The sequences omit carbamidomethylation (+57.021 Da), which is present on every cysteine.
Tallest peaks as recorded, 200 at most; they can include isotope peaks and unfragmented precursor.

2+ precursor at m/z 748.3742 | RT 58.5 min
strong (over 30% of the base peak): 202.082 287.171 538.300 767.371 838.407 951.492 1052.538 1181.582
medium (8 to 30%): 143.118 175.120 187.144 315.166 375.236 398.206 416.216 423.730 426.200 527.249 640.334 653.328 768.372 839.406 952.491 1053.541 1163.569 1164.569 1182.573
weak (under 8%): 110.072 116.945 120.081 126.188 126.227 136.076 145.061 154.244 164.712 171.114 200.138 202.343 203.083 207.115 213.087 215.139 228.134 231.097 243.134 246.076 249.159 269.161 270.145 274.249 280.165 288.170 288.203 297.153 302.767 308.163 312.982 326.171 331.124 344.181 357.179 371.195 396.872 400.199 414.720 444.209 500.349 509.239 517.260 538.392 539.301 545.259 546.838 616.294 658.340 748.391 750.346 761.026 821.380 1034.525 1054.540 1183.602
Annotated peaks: y1 +R 175.120, y2 +L 288.203, y3 +S 375.236, y4 +Y 538.300, y5 +D 653.328, y6 +N 767.371, y7 +A 838.407, y8 +L 951.492, y9 +T 1052.538, y10 +E 1181.582, b2 +SG 145.061, b3 +G 202.082, b4 +I 315.166, b5 +E 444.209, b6 +T 545.259, b7 +L 658.340, y6-NH3 750.346, y7-NH3 821.380, y9-H2O 1034.525, y10-H2O 1163.569, b4-H2O 297.153, b5-H2O 426.200, b6-H2O 527.249, b7-H2O 640.334, a4 287.171, a5 416.216, a6 517.260, internal GI-CO 143.118, internal GI 171.114, internal TL-CO 187.144, internal ET-H2O 213.087, internal TL 215.139, internal GGI 228.134, internal ET 231.097, internal IE 243.134, internal IET-H2O 326.171, internal IET 344.181, internal GGIE 357.179, Imm-Y 136.076, y4 13C 539.301, y6 13C 768.372, y7 13C 839.406, y8 13C 952.491, y9 13C 1053.541, y9 13C2 1054.540, y10-H2O 13C 1164.569
Proposed peptide: SGGIETLANDYSLR
Chance of being right: 0.99
Other contenders: none found
Modified residues: none | Molecular formula: C63H102N18O24 | Calculated mass: 1494.7314 Da | Explained intensity: 85% | From protein: Hsc70Cb, isoform G (Hsp110, M9MSL3) | Species: Drosophila melanogaster | Precursor neutral mass: 1494.734 Da

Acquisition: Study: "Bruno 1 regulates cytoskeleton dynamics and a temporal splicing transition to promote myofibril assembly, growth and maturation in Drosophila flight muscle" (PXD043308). This one is from Drosophila melanogaster. Sample details: material: flight muscle. The protein sample was treated with trypsin for digestion. Peptides were fragmented with HCD and the spectra were recorded on Q Exactive HF.